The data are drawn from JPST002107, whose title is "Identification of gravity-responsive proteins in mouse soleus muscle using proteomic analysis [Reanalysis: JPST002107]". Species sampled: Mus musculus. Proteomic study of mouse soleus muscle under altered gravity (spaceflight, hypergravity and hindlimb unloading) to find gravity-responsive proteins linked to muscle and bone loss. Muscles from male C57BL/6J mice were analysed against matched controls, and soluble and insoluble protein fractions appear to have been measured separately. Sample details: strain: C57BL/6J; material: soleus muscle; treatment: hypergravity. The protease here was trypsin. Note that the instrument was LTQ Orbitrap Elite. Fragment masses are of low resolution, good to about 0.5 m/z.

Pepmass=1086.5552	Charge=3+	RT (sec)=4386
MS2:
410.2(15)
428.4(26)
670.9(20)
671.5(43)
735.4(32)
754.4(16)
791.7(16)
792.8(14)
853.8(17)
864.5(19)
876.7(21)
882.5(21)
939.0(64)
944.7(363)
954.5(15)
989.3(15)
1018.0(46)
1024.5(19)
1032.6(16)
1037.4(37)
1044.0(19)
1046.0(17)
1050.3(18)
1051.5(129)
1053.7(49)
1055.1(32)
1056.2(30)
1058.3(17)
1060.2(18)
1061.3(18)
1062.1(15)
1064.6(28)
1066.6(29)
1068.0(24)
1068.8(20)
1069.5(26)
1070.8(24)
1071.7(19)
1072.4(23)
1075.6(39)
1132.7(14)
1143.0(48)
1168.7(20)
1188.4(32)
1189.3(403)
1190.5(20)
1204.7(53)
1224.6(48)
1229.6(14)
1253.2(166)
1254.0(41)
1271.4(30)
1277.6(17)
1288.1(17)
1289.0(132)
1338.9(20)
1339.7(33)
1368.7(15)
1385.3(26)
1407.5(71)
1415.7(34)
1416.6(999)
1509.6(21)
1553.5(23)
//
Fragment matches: y9 at 944.7; y13++ at 670.9; y18++ at 876.7; y27++ at 1253.2; y31++ at 1415.7; b5 at 428.4; b11 at 882.5; b15 at 1224.6
Best hit: GPSGEPGTAGAP(ox)GTAGPQGLLGAP(ox)GILGLP(ox)GSRGER
Assignment confidence: 35%